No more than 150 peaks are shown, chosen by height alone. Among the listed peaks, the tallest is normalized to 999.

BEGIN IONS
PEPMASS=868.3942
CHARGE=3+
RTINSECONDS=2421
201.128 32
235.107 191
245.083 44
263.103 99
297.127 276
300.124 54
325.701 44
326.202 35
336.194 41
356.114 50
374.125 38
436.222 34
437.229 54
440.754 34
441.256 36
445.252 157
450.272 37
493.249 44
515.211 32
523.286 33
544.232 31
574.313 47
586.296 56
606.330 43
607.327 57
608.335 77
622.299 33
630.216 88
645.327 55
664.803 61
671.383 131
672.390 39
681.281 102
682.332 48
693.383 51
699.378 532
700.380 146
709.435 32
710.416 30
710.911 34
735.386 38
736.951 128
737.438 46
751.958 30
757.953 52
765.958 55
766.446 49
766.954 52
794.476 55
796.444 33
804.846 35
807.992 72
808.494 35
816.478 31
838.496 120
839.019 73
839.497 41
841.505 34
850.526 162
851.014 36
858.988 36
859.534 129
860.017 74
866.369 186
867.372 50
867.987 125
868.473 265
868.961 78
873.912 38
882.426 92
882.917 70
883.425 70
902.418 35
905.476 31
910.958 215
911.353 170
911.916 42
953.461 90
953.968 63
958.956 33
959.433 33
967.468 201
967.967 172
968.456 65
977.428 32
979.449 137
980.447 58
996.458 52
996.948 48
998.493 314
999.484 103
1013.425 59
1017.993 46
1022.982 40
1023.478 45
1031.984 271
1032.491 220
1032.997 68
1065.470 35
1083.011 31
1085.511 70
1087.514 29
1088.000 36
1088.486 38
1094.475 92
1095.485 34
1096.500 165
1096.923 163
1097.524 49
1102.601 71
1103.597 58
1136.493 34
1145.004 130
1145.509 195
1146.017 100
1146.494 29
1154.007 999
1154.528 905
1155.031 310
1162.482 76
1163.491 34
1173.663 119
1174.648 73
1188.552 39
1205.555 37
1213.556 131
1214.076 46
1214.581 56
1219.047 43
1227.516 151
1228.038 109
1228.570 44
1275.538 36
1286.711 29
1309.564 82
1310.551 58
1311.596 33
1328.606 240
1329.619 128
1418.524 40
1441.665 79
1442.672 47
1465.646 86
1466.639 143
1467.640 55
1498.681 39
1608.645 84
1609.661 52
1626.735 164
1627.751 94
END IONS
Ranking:
  SLDRNLPSDSQDLGQHGLEEDFM [99%]
Modifications: none
Chemical formula: C108H167N31O42S
Monoisotopic mass: 2602.1606 Da
Error: +0.1 ppm
Intensity explained: 41%
Organism: Homo sapiens
Peaks accounted for: 297.127 y2, 515.211 internal PSDSQ, 544.232 y9-H2O(2+), 586.296 b5, 664.803 b12(2+), 671.383 a6, 672.390 a6+i, 699.378 b6, 700.380 b6+i, 796.444 b7, 873.912 b16-NH3(2+), 882.426 b16(2+), 902.418 b17-NH3(2+), 958.956 b18-NH3(2+), 967.468 b18(2+), 967.967 b18(2+)+i, 998.493 b9, 1022.982 b19-H2O(2+), 1023.478 b19-H2O(2+)+i, 1031.984 b19(2+), 1032.491 b19(2+)+i, 1032.997 b19(2+)+2i, 1085.511 b10, 1087.514 b20-H2O(2+), 1088.000 b20-NH3(2+), 1096.500 b20(2+), 1145.004 b21-H2O(2+), 1145.509 b21-H2O(2+)+i, 1146.017 b21-H2O(2+)+2i, 1154.007 b21(2+), 1162.482 y10, 1163.491 y10+i, 1213.556 b11, 1219.047 b22-NH3(2+), 1275.538 y11, 1311.596 b12-NH3, 1328.606 b12, 1329.619 b12+i, 1441.665 b13, 1442.672 b13+i, 1498.681 b14, 1626.735 b15, 1627.751 b15+i

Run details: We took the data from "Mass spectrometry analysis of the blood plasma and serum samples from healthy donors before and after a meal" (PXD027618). The sample was prepared from Homo sapiens. Healthy donors gave serum before a meal and 3, 5, 7 and 9 h after a meal to follow how microbiota-derived (non-human) peptides in the bloodstream change over time after food intake. Serum peptidomes were searched against a combined human and human-microbiota protein database. Sample details: material: blood serum; clinical group: healthy; extract: endogenous peptides (below 10 kDa ultrafiltrate, C18 desalted). Protease digestion: not performed. Source instrument: Q Exactive HF.